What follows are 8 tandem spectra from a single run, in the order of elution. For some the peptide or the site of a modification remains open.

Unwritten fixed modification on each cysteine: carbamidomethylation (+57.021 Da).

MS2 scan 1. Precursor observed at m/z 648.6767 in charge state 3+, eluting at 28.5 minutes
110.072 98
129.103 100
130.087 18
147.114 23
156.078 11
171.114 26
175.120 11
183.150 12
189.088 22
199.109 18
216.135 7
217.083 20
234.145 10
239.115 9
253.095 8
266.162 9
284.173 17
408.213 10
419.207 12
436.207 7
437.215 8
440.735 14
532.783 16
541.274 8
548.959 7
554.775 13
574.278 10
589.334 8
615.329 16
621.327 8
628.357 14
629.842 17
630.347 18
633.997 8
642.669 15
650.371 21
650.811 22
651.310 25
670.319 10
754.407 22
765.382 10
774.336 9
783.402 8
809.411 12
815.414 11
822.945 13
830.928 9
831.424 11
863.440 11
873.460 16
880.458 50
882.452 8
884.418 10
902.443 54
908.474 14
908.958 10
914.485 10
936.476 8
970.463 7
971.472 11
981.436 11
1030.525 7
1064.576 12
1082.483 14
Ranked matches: unassigned

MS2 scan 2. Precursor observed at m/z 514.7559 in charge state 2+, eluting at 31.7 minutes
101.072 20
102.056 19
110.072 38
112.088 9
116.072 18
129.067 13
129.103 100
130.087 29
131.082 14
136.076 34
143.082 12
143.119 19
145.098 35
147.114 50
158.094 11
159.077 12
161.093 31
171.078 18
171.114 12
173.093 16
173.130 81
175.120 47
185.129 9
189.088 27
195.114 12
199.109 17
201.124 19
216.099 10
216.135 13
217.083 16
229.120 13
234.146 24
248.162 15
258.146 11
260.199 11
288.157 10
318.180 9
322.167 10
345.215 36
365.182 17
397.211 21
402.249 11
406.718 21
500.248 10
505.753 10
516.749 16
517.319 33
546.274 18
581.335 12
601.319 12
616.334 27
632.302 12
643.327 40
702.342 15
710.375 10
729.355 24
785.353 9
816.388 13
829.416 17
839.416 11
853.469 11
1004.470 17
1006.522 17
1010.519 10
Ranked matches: {"TSEEALYSK as its M+1 isotope": 0.99}
Calculated mass: 1026.4870 Da | Bonds covered: 6 of 8 | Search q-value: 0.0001 | Protein match: Homoserine dehydrogenase (HOM6, Q5AIA2)
Peak assignments: 147.114 -> y1 +K, 234.146 -> y2 +S, 397.211 -> y3 +Y, 581.335 -> y5 +AL, 710.375 -> y6 +E, 839.416 -> y7 +E, 189.088 -> b2 +TS, 129.103 -> y1-H2O, 130.087 -> y1-NH3, 216.135 -> y2-H2O, 171.078 -> b2-H2O, 161.093 -> a2, 102.056 -> Imm-E, 136.076 -> Imm-Y

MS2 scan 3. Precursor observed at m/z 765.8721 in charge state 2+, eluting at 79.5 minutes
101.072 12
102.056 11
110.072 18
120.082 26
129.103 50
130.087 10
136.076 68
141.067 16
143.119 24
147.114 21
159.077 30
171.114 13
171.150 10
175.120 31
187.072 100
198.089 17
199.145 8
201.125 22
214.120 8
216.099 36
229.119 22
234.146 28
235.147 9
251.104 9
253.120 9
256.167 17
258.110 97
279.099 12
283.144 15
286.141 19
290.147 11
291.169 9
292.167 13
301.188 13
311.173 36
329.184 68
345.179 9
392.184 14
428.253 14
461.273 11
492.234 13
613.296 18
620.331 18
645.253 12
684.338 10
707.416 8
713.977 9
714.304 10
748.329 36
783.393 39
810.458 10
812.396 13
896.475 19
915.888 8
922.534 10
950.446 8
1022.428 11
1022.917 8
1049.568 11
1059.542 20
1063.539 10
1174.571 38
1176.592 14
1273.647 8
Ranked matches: {"GEAVDYIYKEESK": 0.99}
Calculated mass: 1529.7250 Da | Bonds covered: 10 of 12 | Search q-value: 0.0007 | Protein match: Acyl carrier protein (ACP12, Q5AHH7) | Peptide ends: one end was not made by the enzyme
Peak assignments: 147.114 -> y1 +K, 234.146 -> y2 +S, 492.234 -> y4 +EE, 620.331 -> y5 +K, 783.393 -> y6 +Y, 896.475 -> y7 +I, 1059.542 -> y8 +Y, 1174.571 -> y9 +D, 1273.647 -> y10 +V, 187.072 -> b2 +GE, 258.110 -> b3 +A, 129.103 -> y1-H2O, 130.087 -> y1-NH3, 345.179 -> y3-H2O, 159.077 -> a2, 286.141 -> internal AVD, 392.184 -> internal DYI, 102.056 -> Imm-E, 136.076 -> Imm-Y, 235.147 -> y2 iso1

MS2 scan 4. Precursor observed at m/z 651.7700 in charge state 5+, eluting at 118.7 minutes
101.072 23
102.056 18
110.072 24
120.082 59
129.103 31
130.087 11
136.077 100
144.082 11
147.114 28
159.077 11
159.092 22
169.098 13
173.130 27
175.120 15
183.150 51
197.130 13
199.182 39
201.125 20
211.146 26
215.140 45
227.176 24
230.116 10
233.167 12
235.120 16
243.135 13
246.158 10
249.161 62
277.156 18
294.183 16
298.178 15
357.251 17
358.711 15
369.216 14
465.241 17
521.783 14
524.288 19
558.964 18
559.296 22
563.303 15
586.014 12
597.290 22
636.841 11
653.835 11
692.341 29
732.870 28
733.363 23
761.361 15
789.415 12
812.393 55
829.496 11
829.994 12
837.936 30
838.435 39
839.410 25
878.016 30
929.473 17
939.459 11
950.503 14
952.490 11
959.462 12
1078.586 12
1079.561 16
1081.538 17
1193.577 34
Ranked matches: {"RKAEEVSEITQLNPPISPLQIVQSHTPLK as its M+2 isotope": 0.70}
Peak assignments: 147.114 -> y1 +K, 357.251 -> y3 +PL, 829.496 -> y15²⁺, 878.016 -> y16²⁺ +P, 929.473 -> b8, 465.241 -> b8²⁺, 521.783 -> b9²⁺ +I, 129.103 -> y1-H2O, 130.087 -> y1-NH3, 563.303 -> b10-H2O²⁺, 789.415 -> b14-H2O²⁺, 838.435 -> b15-NH3²⁺, 298.178 -> internal PIS, 101.072 -> Imm-Q, 102.056 -> Imm-E, 110.072 -> Imm-H, 829.994 -> y15²⁺ iso1

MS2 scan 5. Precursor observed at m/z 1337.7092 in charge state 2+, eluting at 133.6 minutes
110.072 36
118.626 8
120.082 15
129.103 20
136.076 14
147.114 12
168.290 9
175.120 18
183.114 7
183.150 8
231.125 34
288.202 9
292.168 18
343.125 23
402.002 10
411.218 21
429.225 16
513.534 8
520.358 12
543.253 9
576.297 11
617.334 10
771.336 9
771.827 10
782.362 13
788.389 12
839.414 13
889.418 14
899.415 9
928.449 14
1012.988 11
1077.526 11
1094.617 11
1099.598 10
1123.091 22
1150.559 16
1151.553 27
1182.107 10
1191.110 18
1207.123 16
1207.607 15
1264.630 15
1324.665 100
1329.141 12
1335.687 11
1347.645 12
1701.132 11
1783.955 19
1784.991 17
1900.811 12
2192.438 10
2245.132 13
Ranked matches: {"YKHPDFTPIHVNEFEIGQFLLK as its M+2 isotope": 0.85}
Calculated mass: 2671.3799 Da | Bonds covered: 10 of 21 | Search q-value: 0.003 | Protein match: Small ribosomal subunit protein mS29 (CAALFM_C602370CA, A0A1D8PPW1)
Peak assignments: 147.114 -> y1 +K, 520.358 -> y4 +FLL, 1094.617 -> y9, 1783.955 -> y15, 1191.110 -> y20²⁺, 292.168 -> b2 +YK, 429.225 -> b3 +H, 889.418 -> b7, 1335.687 -> b11, 1012.988 -> b17²⁺, 1150.559 -> b19²⁺ +QF, 1207.123 -> b20²⁺ +L, 129.103 -> y1-H2O, 1182.107 -> y20-H2O²⁺, 411.218 -> b3-H2O, 771.336 -> b6-NH3, 110.072 -> Imm-H, 120.082 -> Imm-F, 136.076 -> Imm-Y

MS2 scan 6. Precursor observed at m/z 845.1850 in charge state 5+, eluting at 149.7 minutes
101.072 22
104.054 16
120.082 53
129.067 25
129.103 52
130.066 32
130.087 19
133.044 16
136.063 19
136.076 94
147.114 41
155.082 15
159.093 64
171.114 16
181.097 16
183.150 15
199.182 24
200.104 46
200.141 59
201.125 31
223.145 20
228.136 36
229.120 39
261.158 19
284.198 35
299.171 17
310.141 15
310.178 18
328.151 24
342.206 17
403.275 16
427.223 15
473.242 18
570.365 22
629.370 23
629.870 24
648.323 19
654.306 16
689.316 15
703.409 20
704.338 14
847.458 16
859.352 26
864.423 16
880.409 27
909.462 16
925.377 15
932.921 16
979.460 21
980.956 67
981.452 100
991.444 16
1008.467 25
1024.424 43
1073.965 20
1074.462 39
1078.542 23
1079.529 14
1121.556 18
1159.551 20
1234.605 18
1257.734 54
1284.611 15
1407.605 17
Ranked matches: {"GAAMGCSNPHPHGQAWCLDVIPTEVKDELDNMSEYYK as its M+2 isotope": 0.85, "GAAMGCSNPHPHGQAWCLDVIPTEVKDELDN(+0.98)MSEYYK as its M+1 isotope": 0.05}
Calculated mass: 4218.8544 Da | Bonds covered: 9 of 36 | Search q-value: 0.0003 | Protein match: Galactose-1-phosphate uridylyltransferase (GAL7, A0A1D8PCM2)
Peak assignments (best match): 147.114 -> y1 +K, 310.178 -> y2 +Y, 473.242 -> y3 +Y, 689.316 -> y5 +SE, 980.956 -> y16²⁺, 654.306 -> y16³⁺, 129.067 -> b2 +GA, 200.104 -> b3 +A, 1024.424 -> b19²⁺, 1073.965 -> b20²⁺ +V, 129.103 -> y1-H2O, 130.087 -> y1-NH3, 101.072 -> a2, 310.141 -> internal PTE-H2O, 328.151 -> internal PTE, 427.223 -> internal PTEV, 104.054 -> Imm-M, 133.044 -> Imm-C(cam), 136.076 -> Imm-Y, 159.093 -> Imm-W, 981.452 -> y16²⁺ iso1, 1074.462 -> b20²⁺ iso1

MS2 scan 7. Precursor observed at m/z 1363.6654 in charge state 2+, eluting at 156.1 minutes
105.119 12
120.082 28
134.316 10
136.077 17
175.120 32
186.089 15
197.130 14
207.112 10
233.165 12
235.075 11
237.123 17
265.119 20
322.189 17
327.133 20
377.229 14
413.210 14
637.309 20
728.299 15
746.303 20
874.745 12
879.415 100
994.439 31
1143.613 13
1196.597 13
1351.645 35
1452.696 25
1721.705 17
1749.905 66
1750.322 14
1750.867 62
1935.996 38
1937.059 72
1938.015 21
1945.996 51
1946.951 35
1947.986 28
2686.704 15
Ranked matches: {"TYANETTPVPSITPLFN(+0.98)GANWFER": 0.90}
Calculated mass: 2725.3024 Da | Bonds covered: 8 of 23 | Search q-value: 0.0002 | Protein match: NADH dehydrogenase [ubiquinone] iron-sulfur protein 3, mitochondrial (ALI1, A0A1D8PJ73)
Peak assignments: 175.120 -> y1 +R, 637.309 -> y4 +WFE, 879.415 -> y7 +GAN, 994.439 -> y8 +N(+0.98), 1351.645 -> y11 +PLF, 1452.696 -> y12 +T, 1945.996 -> y17, 265.119 -> b2 +TY, 237.123 -> a2, 120.082 -> Imm-F, 136.077 -> Imm-Y

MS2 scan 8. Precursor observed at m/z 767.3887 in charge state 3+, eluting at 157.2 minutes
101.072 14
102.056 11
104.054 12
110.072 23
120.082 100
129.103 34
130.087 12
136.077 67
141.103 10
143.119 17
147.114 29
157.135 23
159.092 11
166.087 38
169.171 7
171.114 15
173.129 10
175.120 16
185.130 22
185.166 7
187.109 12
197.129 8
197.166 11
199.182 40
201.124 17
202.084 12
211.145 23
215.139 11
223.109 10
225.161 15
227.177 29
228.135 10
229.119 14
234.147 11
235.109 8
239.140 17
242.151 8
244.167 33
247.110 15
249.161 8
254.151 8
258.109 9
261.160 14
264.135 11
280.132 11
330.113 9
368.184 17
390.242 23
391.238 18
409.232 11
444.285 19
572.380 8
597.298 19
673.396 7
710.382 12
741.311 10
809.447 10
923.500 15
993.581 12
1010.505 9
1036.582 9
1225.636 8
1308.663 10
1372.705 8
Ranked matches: {"ALIDTSVEYGVEDVVIGMPHR": 0.80}
Peak assignments: 175.120 -> y1 +R, 409.232 -> y3 +PH, 597.298 -> y5 +GM, 710.382 -> y6 +I, 809.447 -> y7 +V, 1308.663 -> y12, 185.130 -> b2 +AL, 157.135 -> a2, 102.056 -> Imm-E, 104.054 -> Imm-M, 110.072 -> Imm-H, 136.077 -> Imm-Y

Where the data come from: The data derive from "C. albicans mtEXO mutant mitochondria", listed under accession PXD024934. organism=Candida albicans. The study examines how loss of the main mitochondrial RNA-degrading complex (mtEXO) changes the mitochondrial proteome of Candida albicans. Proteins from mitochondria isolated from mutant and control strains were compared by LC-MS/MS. Experimental condition: material: isolated mitochondria; extract: FASP trypsin digest. Digestion: trypsin. Spectra were acquired by HCD fragmentation; the instrument was LTQ Orbitrap Elite.